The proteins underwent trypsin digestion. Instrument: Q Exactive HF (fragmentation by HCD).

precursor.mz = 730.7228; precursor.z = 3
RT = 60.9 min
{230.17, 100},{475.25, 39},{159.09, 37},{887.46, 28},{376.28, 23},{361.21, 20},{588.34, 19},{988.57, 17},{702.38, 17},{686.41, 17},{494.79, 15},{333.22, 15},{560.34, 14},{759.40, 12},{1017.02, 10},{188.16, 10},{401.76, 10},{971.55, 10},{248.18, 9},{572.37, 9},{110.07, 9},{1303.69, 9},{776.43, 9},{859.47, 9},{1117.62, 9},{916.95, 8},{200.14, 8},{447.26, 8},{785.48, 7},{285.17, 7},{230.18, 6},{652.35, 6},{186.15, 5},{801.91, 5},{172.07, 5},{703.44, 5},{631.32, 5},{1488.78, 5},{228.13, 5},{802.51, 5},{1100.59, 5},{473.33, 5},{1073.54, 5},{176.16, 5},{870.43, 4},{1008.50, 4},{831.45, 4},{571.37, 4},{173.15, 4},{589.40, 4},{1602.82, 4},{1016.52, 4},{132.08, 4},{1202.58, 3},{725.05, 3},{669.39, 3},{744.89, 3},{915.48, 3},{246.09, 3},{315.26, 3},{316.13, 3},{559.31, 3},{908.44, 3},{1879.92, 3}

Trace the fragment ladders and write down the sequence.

The precursor ion at m/z 730.7228 carries charge 3+, so its neutral mass is 2189.147 Da.

y ladder, read from the C-terminal end, beginning with water plus a proton (19.018):
y1 376.28: +357.26 = K(+229.16)
y3 589.40: +213.12 = a gap consistent with G + R, or N + V
y4 703.44: +114.04 = N
y5 802.51: +99.07 = V
y ion 988.57: +186.06 = a gap consistent with W, or A + D, or E + G
y ion 1117.62: +129.05 = E
y ion 1303.69: +186.07 = W
y ion 1488.78: +185.09 = a gap consistent with A + N, or G + Q
y ion 1602.82: +114.04 = N
From the last y ion up to MH+: 587.33 = an unresolved gap

b ions: N-terminus first, starting mass one proton (1.007):
b1 361.21: +360.20 = M with the terminal +229.16
b2 475.25: +114.04 = N
b3 588.34: +113.09 = L/I
b4 702.38: +114.04 = N
b5 759.40: +57.02 = G
b6 887.46: +128.06 = Q
b7 1073.54: +186.08 = W
b8 1202.58: +129.04 = E

Combined: (tmt)-MNLNGQWE[186.06 Da]VN[213.12 Da]K(tmt). These steps give only the mass of each gap. Read L as L or I.

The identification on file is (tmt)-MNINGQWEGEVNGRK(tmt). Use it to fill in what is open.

The gap of 186.06 is GE, calculated 186.064.
The gap of 213.12 is GR, calculated 213.123.
The peptide's calculated mass is 2189.142 Da.

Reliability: confident
Fragment assignments: 159.09 immonium W; 172.07 int NG; 200.14 int NI-CO; 228.13 int NI; 230.17 tag ion; 316.13 int WE; 333.22 a1; 361.21 b1; 376.28 y1; 401.76 y5++; 447.26 a2; 475.25 b2; 494.79 y7++; 559.31 y8++; 560.34 a3; 572.37 y3-NH3; 588.34 b3; 589.40 y3; 652.35 y9++; 686.41 y4-NH3; 702.38 b4; 703.44 y4; 725.05 p-NH3+++; 744.89 y11++; 759.40 b5; 785.48 y5-NH3; 801.91 y12++; 802.51 y5; 859.47 a6; 870.43 b6-NH3; 887.46 b6; 915.48 y14++; 971.55 y7-NH3; 988.57 y7; 1073.54 b7; 1100.59 y8-NH3; 1117.62 y8; 1202.58 b8; 1303.69 y9; 1488.78 y11; 1602.82 y12